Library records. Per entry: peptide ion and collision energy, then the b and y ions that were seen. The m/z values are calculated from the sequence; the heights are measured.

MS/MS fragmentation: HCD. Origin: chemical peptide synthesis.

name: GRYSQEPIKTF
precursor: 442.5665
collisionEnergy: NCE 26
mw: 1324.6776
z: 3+
peaks:
  166.086: 71  # y(1)
  214.130: 56  # b(2)
  267.134: 45  # y(2)
  296.646: 119  # b(5) 2+
  303.186: 694  # y(5) 2+
  361.167: 86  # b(6) 2+
  377.193: 79  # b(3)
  395.229: 270  # y(3)
  409.693: 24  # b(7) 2+
  464.225: 242  # b(4)
  508.313: 97  # y(4)
  580.807: 55  # b(10) 2+
  592.284: 640  # b(5)
  605.366: 1000  # y(5)
  721.326: 368  # b(6)
  734.408: 69  # y(6)
  931.463: 17  # b(8)

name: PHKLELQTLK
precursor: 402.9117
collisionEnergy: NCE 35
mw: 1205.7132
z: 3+
peaks:
  147.113: 1000  # y(1)
  235.119: 801  # b(2)
  238.653: 64  # b(4) 2+
  260.197: 246  # y(2)
  303.174: 78  # b(5) 2+
  359.716: 116  # b(6) 2+
  361.245: 370  # y(3)
  363.214: 136  # b(3)
  366.219: 71  # y(6) 2+
  476.298: 83  # b(4)
  486.808: 118  # y(8) 2+
  489.303: 215  # y(4)
  555.338: 475  # y(9) 2+
  602.387: 250  # y(5)
  605.341: 145  # b(5)
  718.425: 89  # b(6)
  731.430: 179  # y(6)
  844.514: 321  # y(7)
  846.483: 58  # b(7)
  972.609: 123  # y(8)

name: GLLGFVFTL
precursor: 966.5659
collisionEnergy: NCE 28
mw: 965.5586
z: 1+
peaks:
  171.113: 61  # b(2)
  233.150: 262  # y(2)
  284.197: 139  # b(3)
  341.218: 315  # b(4)
  380.218: 208  # y(3)
  479.286: 73  # y(4)
  488.287: 1000  # b(5)
  587.355: 809  # b(6)
  626.355: 34  # y(5)
  683.376: 38  # y(6)
  734.424: 270  # b(7)
  796.460: 76  # y(7)
  835.471: 196  # b(8)

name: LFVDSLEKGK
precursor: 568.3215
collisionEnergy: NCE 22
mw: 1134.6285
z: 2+
peaks:
  147.113: 54  # y(1)
  204.134: 70  # y(2)
  261.160: 738  # b(2)
  332.229: 105  # y(3)
  360.228: 101  # b(3)
  438.245: 407  # y(8) 2+
  461.272: 72  # y(4)
  475.255: 119  # b(4)
  511.779: 394  # y(9) 2+
  562.287: 66  # b(5)
  574.356: 65  # y(5)
  661.388: 210  # y(6)
  776.415: 538  # y(7)
  804.414: 53  # b(7)
  875.483: 1000  # y(8)
  989.530: 46  # b(9)
  1022.552: 75  # y(9)

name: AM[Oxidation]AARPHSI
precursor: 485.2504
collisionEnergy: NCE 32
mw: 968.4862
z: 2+
peaks:
  110.071: 57  # Imm-H
  132.102: 32  # y(1)
  219.080: 271  # b(2)
  219.134: 167  # y(2)
  290.117: 92  # b(3)
  376.187: 157  # b(7) 2+
  419.703: 179  # b(8) 2+
  449.732: 93  # y(8) 2+
  453.246: 661  # y(4)
  517.255: 110  # b(5)
  680.384: 287  # y(6)
  751.421: 1000  # y(7)

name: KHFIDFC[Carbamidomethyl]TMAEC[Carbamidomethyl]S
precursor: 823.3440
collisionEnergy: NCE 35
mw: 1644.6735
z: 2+
peaks:
  106.050: 68  # y(1)
  266.081: 1000  # y(2)
  266.161: 187  # b(2)
  395.123: 95  # y(3)
  413.230: 162  # b(3)
  525.247: 55  # b(8) 2+
  526.314: 133  # b(4)
  641.341: 134  # b(5)
  788.409: 149  # b(6)
  948.440: 93  # b(7)
  1049.487: 165  # b(8)
  1180.528: 120  # b(9)
  1251.565: 75  # b(10)
  1380.608: 88  # b(11)

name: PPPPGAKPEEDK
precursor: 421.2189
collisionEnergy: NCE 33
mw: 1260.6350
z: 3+
peaks:
  147.113: 326  # y(1)
  195.113: 229  # b(2)
  262.140: 214  # y(2)
  309.142: 278  # y(5) 2+
  391.182: 69  # y(3)
  446.240: 121  # b(5)
  485.746: 861  # y(9) 2+
  517.277: 182  # b(6)
  520.225: 86  # y(4)
  534.272: 1000  # y(10) 2+
  582.798: 289  # y(11) 2+
  617.278: 677  # y(5)
  645.372: 53  # b(7)
  873.431: 83  # y(8)
  970.484: 337  # y(9)
  1067.537: 87  # y(10)

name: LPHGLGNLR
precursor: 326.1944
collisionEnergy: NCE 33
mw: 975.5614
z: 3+
peaks:
  174.605: 18  # b(3) 2+
  175.119: 323  # y(1)
  203.116: 7  # b(4) 2+
  211.144: 8  # b(2)
  288.203: 118  # y(2)
  348.203: 9  # b(3)
  383.720: 449  # y(7) 2+
  402.246: 56  # y(3)
  405.224: 55  # b(4)
  432.246: 14  # y(8) 2+
  459.267: 260  # y(4)
  572.352: 196  # y(5)
  629.373: 1000  # y(6)
  766.432: 142  # y(7)

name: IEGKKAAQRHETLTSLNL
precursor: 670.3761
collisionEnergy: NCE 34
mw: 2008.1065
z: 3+
peaks:
  132.102: 840  # y(1)
  243.134: 655  # b(2)
  246.145: 679  # y(2)
  300.155: 142  # b(3)
  428.250: 171  # b(4)
  556.345: 142  # b(5)
  560.323: 137  # b(10) 2+
  624.844: 378  # b(11) 2+
  627.382: 173  # b(6)
  675.368: 679  # b(12) 2+
  731.910: 815  # b(13) 2+
  782.434: 484  # b(14) 2+
  825.950: 1000  # b(15) 2+
  882.492: 525  # b(16) 2+
  939.513: 409  # b(17) 2+

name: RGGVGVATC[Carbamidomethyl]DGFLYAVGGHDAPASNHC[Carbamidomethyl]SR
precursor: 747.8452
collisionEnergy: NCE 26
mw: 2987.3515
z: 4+
peaks:
  175.119: 63  # y(1)
  299.177: 78  # b(7) 2+
  349.701: 86  # b(8) 2+
  370.220: 27  # b(4)
  422.182: 46  # y(3)
  427.241: 29  # b(5)
  455.862: 41  # y(13) 3+
  464.706: 71  # y(8) 2+
  488.885: 49  # y(14) 3+
  500.225: 50  # y(9) 2+
  512.564: 87  # y(15) 3+
  515.740: 141  # b(11) 2+
  526.310: 310  # b(6)
  559.241: 30  # y(4)
  566.918: 198  # y(16) 3+
  589.275: 215  # b(12) 2+
  597.347: 376  # b(7)
  604.613: 167  # y(17) 3+
  626.268: 80  # y(11) 2+
  645.817: 147  # b(13) 2+
  654.779: 101  # y(12) 2+
  683.289: 516  # y(13) 2+
  698.394: 191  # b(8)
  710.985: 50  # y(20) 3+
  727.348: 209  # b(14) 2+
  732.823: 461  # y(14) 2+
  760.315: 66  # y(6)
  762.867: 79  # b(15) 2+
  764.329: 83  # y(21) 3+
  768.342: 755  # y(15) 2+
  849.874: 1000  # y(16) 2+
  858.425: 73  # b(9)
  906.416: 479  # y(17) 2+
  928.405: 207  # y(8)
  973.452: 99  # b(10)
  979.950: 66  # y(18) 2+
  999.443: 115  # y(9)
  1008.461: 216  # y(19) 2+
  1030.474: 284  # b(11)
  1065.974: 185  # y(20) 2+
  1145.990: 105  # y(21) 2+
  1177.542: 231  # b(12)
  1290.626: 124  # b(13)

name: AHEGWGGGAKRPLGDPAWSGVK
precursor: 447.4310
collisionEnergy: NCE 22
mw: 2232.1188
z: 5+
peaks:
  147.113: 104  # y(1)
  195.621: 42  # y(4) 2+
  209.103: 79  # b(2)
  246.181: 21  # y(2)
  288.661: 92  # y(5) 2+
  303.203: 143  # y(3)
  338.146: 17  # b(3)
  390.235: 574  # y(4)
  458.906: 22  # b(14) 3+
  497.248: 881  # b(15) 3+
  529.599: 438  # b(16) 3+
  553.278: 1000  # b(17) 3+
  554.276: 113  # b(11) 2+
  576.314: 437  # y(5)
  615.304: 58  # b(18) 3+
  745.368: 68  # b(15) 2+
  829.413: 75  # b(17) 2+

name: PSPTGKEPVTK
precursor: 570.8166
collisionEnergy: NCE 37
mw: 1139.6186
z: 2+
peaks:
  147.113: 208  # y(1)
  185.092: 384  # b(2)
  248.160: 338  # y(2)
  430.248: 181  # y(8) 2+
  444.282: 557  # y(4)
  478.774: 1000  # y(9) 2+
  522.290: 329  # y(10) 2+
  573.324: 92  # y(5)
  697.352: 37  # b(7)
  701.419: 56  # y(6)
  758.441: 390  # y(7)
  859.488: 418  # y(8)
  956.541: 534  # y(9)
  1043.573: 113  # y(10)